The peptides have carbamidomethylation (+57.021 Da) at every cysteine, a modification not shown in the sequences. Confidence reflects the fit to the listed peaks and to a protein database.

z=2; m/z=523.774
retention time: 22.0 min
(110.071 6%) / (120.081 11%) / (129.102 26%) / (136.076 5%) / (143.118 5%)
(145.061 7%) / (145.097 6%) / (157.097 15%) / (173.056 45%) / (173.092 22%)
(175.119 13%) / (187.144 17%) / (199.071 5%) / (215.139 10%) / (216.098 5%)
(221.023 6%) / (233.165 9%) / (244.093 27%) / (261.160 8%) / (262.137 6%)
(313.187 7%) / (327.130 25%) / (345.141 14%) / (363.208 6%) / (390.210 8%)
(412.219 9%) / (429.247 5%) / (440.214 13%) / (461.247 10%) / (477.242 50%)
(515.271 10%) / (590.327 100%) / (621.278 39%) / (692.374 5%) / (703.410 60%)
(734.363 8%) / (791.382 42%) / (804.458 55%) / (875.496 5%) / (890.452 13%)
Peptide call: GVVGICAGSAR
Reliability: 0.99
Intensity explained: 25%
Bond coverage: 7 of 10
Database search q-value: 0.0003
Order not fixed by the main ion series: G1-V2, G8-A10
Assigned peaks: a2 at 129.10 | b2 at 157.10 | y1 at 175.12 | int. AGS at 216.10 | b4 at 313.19 | y4 at 390.21 | y5 at 461.25 | y6 at 621.28 | y7 at 734.36 | y8 at 791.38 | y9 at 890.45

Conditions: Protein digestion was performed with trypsin. Run on Orbitrap Exploris 480, fragmented with HCD.